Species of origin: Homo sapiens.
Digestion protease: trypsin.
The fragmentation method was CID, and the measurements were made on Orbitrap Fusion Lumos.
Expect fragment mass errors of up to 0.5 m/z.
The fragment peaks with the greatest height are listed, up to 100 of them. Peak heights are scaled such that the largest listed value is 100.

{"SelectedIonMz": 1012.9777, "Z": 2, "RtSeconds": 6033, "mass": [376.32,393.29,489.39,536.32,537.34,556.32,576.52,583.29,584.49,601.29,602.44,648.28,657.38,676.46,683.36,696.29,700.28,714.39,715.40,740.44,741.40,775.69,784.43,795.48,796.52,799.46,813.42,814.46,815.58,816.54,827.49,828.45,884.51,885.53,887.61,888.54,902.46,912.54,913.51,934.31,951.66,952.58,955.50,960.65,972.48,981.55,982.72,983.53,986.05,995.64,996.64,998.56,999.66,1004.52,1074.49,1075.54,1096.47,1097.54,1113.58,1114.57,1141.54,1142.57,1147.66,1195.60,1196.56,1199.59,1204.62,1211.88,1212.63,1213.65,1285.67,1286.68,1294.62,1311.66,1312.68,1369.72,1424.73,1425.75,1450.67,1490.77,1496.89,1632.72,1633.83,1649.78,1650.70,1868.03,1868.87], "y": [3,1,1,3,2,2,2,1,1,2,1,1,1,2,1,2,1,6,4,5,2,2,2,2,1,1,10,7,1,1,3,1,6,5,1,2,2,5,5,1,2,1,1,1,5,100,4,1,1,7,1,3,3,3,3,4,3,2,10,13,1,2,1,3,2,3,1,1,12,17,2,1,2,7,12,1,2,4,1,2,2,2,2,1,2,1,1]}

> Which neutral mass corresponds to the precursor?
Applying (m/z − 1.00728) × 2 yields 2023.941 Da.

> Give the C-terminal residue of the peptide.
Lysine, written K.

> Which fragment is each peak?
y1 (376.32), y2 (536.32), b6 (601.29), b6+i (602.44), b7 (714.39), y4 (740.44), y4+i (741.40), b8-H2O (795.48), b8-H2O+i (796.52), b8 (813.42), b8+i (814.46), y5 (827.49), y5+i (828.45), y6 (884.51), b9 (912.54), y7-NH3 (981.55), y7-NH3+i (982.72), y7 (998.56), a10 (999.66), y8-NH3 (1096.47), y8-NH3+i (1097.54), y8 (1113.58), y9-NH3 (1195.60), y9-NH3+i (1196.56), y9 (1212.63), b13 (1285.67), b13+i (1286.68), y10 (1311.66), b16 (1649.78)

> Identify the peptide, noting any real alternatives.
{"DDDIAALVVDNGSGM(+15.99)C(+57.02)K(+229.16)": "99%"}

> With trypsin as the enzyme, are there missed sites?
None were missed.

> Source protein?
Actin, cytoplasmic 1 (ACTB, P60709), residues 2 to 18.